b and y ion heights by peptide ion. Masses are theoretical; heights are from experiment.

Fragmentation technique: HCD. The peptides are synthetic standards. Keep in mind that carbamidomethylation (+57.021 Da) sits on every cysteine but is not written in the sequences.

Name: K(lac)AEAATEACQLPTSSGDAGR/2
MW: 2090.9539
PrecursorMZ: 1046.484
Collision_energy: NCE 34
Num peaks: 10
175.12 27 y(1)
232.14 6 y(2)
272.16 22 b(2)
303.18 33 y(3)
401.20 31 b(3)
472.24 12 b(4)
475.23 9 y(5)
562.26 7 y(6)
847.39 100 y(9)
960.47 20 y(10)

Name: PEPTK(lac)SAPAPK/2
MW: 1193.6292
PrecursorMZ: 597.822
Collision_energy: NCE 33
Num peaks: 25
147.11 5 y(1)
227.10 41 b(2)
242.15 1 y(5)++
244.17 43 y(2)
315.20 3 y(3)
324.16 1 b(3)
385.72 2 y(7)++
392.20 1 b(7)++
412.26 28 y(4)
425.20 1 b(4)
436.25 7 y(8)++
440.72 1 b(8)++
483.29 10 y(5)
484.77 90 y(9)++
549.30 1 y(10)++
570.32 23 y(6)
625.32 2 b(5)
712.35 1 b(6)
770.44 18 y(7)
783.39 3 b(7)
871.49 20 y(8)
880.44 1 b(8)
951.48 3 b(9)
968.54 100 y(9)
1097.58 7 y(10)

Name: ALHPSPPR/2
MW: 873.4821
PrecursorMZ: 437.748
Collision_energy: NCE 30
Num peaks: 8
175.12 2 y(1)
277.16 8 y(5)++
322.19 31 b(3)
345.69 23 y(6)++
369.22 6 y(3)
456.26 6 y(4)
553.31 100 y(5)
690.37 4 y(6)

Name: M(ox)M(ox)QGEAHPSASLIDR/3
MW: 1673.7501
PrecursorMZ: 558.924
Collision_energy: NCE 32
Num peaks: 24
175.12 30 y(1)
290.15 4 y(2)
295.08 21 b(2)
302.18 2 y(5)++
403.23 12 y(3)
409.15 8 b(7)++
423.14 4 b(3)
429.74 72 y(8)++
480.16 2 b(4)
498.27 12 y(9)++
533.79 10 y(10)++
598.31 4 y(11)++
603.35 18 y(5)
609.20 4 b(5)
626.82 60 y(12)++
674.38 25 y(6)
680.24 10 b(6)
690.85 21 y(13)++
761.42 33 y(7)
764.36 9 y(14)++
817.30 8 b(7)
858.47 100 y(8)
995.53 4 y(9)
1066.56 2 y(10)

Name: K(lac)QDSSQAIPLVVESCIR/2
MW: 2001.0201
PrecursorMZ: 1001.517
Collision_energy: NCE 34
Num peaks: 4
175.12 71 y(1)
329.18 100 b(2)
444.21 62 b(3)
817.37 18 b(7)